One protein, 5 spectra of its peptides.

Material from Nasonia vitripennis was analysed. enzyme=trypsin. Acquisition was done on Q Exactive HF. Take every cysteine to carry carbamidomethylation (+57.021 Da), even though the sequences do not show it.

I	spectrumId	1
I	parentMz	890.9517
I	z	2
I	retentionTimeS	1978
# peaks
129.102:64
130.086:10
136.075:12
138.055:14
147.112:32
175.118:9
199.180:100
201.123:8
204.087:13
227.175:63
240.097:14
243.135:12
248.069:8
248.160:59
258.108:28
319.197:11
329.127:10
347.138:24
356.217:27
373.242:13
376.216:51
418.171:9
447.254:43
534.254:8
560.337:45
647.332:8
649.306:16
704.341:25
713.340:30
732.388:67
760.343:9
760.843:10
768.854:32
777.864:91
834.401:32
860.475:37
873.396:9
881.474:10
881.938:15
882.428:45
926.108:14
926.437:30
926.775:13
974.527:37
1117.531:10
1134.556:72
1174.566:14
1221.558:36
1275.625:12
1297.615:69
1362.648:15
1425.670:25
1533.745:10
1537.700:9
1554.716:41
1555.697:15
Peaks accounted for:
- y1, 147.112
- y2, 248.160
- y3, 319.197
- y4, 376.216
- y5, 447.254
- y6, 560.337
- y8, 732.388
- y9, 860.475
- y10, 974.527
- y11, 1134.556
- y12, 1297.615
- y12++, 649.306
- y13, 1425.670
- y13++, 713.340
- y14, 1554.716
- y14++, 777.864
- y15++, 834.401
- b2, 227.175
- b3, 356.217
- b5, 647.332
- b10, 1221.558
- b14, 1533.745
- y1-H2O, 129.102
- y1-NH3, 130.086
- y11-NH3, 1117.531
- y13-H2O++, 704.341
- y14-NH3, 1537.700
- y14-H2O++, 768.854
- a2, 199.180
- parent-H2O++, 881.938
- parent-NH3++, 882.428
- int. EQ-H2O, 240.097
- int. IE, 243.135
- int. EQ, 258.108
- int. IEQY, 534.254
- imm Y, 136.075
Possible sequences: {"LIEQYCNKGDIAGATK": 0.99}

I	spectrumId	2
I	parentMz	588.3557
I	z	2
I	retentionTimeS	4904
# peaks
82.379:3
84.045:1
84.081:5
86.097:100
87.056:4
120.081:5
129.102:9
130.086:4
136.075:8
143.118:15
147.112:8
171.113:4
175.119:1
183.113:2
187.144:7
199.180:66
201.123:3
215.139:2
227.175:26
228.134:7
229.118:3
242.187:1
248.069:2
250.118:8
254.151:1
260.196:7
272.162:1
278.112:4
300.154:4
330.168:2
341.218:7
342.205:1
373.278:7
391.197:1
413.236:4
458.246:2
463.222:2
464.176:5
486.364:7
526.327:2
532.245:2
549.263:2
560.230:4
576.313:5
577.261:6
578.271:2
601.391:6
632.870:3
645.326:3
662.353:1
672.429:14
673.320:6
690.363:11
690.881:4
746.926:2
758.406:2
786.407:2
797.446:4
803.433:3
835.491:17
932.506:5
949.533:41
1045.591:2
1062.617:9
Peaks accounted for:
- y1, 147.112
- y2, 260.196
- y3, 373.278
- y4, 486.364
- y5, 601.391
- y6, 672.429
- y7, 835.491
- y8, 949.533
- y9, 1062.617
- b2, 227.175
- b3, 341.218
- b7, 803.433
- y1-H2O, 129.102
- y1-NH3, 130.086
- y2-H2O, 242.187
- y8-NH3, 932.506
- y9-NH3, 1045.591
- b6-NH3, 673.320
- b7-NH3, 786.407
- a2, 199.180
- int. DL-CO, 201.123
- int. LN, 228.134
- int. DL, 229.118
- int. NY-CO, 250.118
- int. NY, 278.112
- int. ADL, 300.154
- int. LNY, 391.197
- int. ADLL, 413.236
- int. NYAD, 464.176
- imm K-NH3, 84.081
- imm L/I, 86.097
- imm N, 87.056
- imm Y, 136.075
Possible sequences: {"ILNYADLLLK": 0.99}

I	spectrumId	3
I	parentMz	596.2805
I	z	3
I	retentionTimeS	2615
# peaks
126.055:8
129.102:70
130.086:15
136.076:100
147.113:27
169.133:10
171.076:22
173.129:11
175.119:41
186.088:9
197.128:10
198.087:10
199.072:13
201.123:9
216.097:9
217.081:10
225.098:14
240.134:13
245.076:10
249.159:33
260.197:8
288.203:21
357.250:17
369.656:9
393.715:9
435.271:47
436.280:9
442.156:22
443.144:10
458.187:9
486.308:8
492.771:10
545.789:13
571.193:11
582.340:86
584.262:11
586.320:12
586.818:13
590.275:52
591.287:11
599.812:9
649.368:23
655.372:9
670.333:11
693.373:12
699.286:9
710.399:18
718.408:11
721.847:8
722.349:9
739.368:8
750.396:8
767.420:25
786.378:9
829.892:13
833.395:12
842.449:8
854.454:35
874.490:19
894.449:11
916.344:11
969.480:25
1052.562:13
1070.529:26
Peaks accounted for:
- y1, 175.119
- y2, 288.203
- y3, 435.271
- y4, 582.340
- y5, 710.399
- y6, 767.420
- y7, 854.454
- y8, 969.480
- y9, 1070.529
- y10++, 599.812
- y12++, 721.847
- y13++, 786.378
- y14++, 829.892
- b2, 216.097
- y5-NH3, 693.373
- y6-NH3, 750.396
- b2-H2O, 198.087
- b2-NH3, 199.072
- b4-H2O, 442.156
- b4-NH3, 443.144
- b8-H2O++, 458.187
- parent-H2O+++, 590.275
- int. GQ, 186.088
- int. SE, 217.081
- int. ED, 245.076
- y12++ 13C, 722.349
Possible sequences: {"QSEDEKTDSGQFFIR": 0.99}

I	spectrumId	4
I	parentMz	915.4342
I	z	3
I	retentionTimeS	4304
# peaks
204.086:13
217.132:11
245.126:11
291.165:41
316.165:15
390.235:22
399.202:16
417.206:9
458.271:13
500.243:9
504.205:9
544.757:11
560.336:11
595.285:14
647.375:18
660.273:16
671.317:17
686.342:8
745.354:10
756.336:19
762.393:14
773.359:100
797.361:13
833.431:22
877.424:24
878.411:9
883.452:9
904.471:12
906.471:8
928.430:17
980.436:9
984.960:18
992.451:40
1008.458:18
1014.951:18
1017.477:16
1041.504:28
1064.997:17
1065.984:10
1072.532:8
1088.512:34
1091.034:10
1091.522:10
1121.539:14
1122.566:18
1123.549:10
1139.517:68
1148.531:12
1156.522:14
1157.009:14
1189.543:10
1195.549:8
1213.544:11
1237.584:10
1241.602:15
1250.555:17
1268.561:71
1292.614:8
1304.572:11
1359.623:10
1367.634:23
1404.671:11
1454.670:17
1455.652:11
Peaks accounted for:
- y3, 291.165
- y4, 390.235
- y6, 560.336
- y7, 647.375
- y8, 762.393
- y9, 877.424
- y10, 992.451
- y11, 1139.517
- y12, 1268.561
- y13, 1367.634
- y14, 1454.670
- b5, 660.273
- b6, 773.359
- b8, 1017.477
- b9, 1088.512
- b9++, 544.757
- b10++, 595.285
- y12-H2O, 1250.555
- b6-NH3, 756.336
- b8-H2O++, 500.243
- b12-H2O, 1359.623
- int. PF-CO, 217.132
- int. PF, 245.126
- int. PFA, 316.165
Possible sequences: {"KCNQEIPFATTSVEFDDDSGLVGSK": 0.90}

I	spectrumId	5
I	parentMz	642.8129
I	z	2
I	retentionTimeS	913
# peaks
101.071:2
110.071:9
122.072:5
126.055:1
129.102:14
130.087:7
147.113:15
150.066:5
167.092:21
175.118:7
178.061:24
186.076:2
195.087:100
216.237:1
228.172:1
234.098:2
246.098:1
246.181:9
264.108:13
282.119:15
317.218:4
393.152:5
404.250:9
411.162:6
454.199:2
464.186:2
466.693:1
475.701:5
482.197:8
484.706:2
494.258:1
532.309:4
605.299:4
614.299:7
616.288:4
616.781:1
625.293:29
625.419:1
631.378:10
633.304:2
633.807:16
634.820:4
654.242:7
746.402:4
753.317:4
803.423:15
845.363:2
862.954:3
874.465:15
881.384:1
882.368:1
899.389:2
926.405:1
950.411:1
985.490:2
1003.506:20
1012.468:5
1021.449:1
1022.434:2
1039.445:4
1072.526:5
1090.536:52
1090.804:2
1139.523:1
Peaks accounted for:
- y1, 147.113
- y2, 246.181
- y3, 317.218
- y4, 404.250
- y5, 532.309
- y6, 631.378
- y7, 746.402
- y8, 803.423
- y9, 874.465
- y10, 1003.506
- y11, 1090.536
- y12++, 614.299
- b2, 195.087
- b3, 282.119
- b4, 411.162
- b5, 482.197
- b7, 654.242
- b8, 753.317
- b9, 881.384
- b10++, 484.706
- b11, 1039.445
- y1-H2O, 129.102
- y1-NH3, 130.087
- y2-H2O, 228.172
- y10-H2O, 985.490
- y11-H2O, 1072.526
- y12-H2O++, 605.299
- b3-H2O, 264.108
- b4-H2O, 393.152
- b5-H2O, 464.186
- b10-H2O++, 475.701
- a2, 167.092
- parent-H2O++, 633.807
- imm Q, 101.071
- imm H, 110.071
Possible sequences: {"GHSEAGDVQSAVK": 0.99}

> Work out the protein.
Leucine-rich PPR motif-containing protein, mitochondrial (A0A7M7LV84).

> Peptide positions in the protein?
LIEQYCNKGDIAGATK (188-203), GHSEAGDVQSAVK (226-238), QSEDEKTDSGQFFIR (353-367), ILNYADLLLK (754-763), KCNQEIPFATTSVEFDDDSGLVGSK (1001-1025).

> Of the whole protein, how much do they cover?
79 out of 1339 residues (6%).